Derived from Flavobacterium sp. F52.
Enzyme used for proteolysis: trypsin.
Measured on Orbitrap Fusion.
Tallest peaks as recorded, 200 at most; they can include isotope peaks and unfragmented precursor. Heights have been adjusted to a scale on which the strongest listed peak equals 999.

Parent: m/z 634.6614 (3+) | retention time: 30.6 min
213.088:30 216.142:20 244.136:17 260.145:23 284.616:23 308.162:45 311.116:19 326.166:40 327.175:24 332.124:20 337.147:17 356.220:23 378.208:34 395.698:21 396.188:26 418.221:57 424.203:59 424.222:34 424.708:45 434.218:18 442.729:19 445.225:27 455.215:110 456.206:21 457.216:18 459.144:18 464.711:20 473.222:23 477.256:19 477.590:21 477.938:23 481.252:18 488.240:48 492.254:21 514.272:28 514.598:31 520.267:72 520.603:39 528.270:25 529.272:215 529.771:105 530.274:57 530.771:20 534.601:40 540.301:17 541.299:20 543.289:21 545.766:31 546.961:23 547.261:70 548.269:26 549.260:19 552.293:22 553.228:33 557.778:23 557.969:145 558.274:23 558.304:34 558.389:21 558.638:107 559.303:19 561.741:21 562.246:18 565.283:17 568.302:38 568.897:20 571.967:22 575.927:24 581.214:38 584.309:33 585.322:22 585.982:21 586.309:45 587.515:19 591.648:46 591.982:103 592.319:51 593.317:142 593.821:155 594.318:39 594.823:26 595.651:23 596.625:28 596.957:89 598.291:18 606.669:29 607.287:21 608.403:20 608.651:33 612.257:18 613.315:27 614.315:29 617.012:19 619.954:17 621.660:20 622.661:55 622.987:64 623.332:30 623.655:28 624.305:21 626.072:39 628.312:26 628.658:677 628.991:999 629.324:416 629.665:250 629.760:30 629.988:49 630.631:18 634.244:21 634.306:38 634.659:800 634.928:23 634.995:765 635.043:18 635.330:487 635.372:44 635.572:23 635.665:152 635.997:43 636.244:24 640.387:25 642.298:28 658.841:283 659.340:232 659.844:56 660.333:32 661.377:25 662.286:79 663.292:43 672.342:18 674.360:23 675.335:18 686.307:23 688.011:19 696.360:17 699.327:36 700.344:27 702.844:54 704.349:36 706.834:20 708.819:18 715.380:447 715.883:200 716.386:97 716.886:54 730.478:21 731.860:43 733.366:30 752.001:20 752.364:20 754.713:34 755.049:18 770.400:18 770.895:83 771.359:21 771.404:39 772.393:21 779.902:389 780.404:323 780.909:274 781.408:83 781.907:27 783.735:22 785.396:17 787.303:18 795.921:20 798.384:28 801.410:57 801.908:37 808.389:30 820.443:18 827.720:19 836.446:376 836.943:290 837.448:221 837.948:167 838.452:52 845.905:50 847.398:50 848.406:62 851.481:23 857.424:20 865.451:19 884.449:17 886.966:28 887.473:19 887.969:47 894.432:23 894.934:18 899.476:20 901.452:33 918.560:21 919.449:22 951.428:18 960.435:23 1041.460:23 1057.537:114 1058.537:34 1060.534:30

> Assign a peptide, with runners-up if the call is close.
ETLEIMKPIGKDEWGR
P(correct): 99%
Other contenders: none

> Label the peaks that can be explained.
213.09 b2-H2O, 326.17 b3-H2O, 395.70 y6^2+, 418.22 y3, 424.20 y7^2+, 424.71 y7^2+ isotope, 445.23 a4, 455.22 b4-H2O, 473.22 b4, 520.27 y9-H2O^2+, 529.27 y9^2+, 529.77 y9^2+ isotope, 530.27 y9^2+ 2nd isotope, 530.77 y9^2+ 3rd isotope, 547.26 y4, 548.27 y4 isotope, 557.97 y14^3+, 558.30 y14^3+ isotope, 568.30 b5-H2O, 584.31 y10-H2O^2+, 586.31 b5, 591.65 y15^3+, 593.32 y10^2+, 593.82 y10^2+ isotope, 594.32 y10^2+ 2nd isotope, 594.82 y10^2+ 3rd isotope, 628.66 p-H2O^3+, 628.99 p-NH3^3+, 629.32 p-NH3^3+ isotope, 634.66 p^3+, 635.00 p^3+ isotope, 635.33 p^3+ 2nd isotope, 635.67 p^3+ 3rd isotope, 658.84 y11^2+, 659.34 y11^2+ isotope, 659.84 y11^2+ 2nd isotope, 662.29 y5, 663.29 y5 isotope, 699.33 b6-H2O, 715.38 y12^2+, 715.88 y12^2+ isotope, 716.39 y12^2+ 2nd isotope, 716.89 y12^2+ 3rd isotope, 770.90 y13-H2O^2+, 779.90 y13^2+, 780.40 y13^2+ isotope, 780.91 y13^2+ 2nd isotope, 781.41 y13^2+ 3rd isotope, 836.45 y14^2+, 836.94 y14^2+ isotope, 837.45 y14^2+ 2nd isotope, 837.95 y14^2+ 3rd isotope, 847.40 y7, 886.97 y15^2+, 887.47 y15^2+ isotope, 1057.54 y9, 1058.54 y9 isotope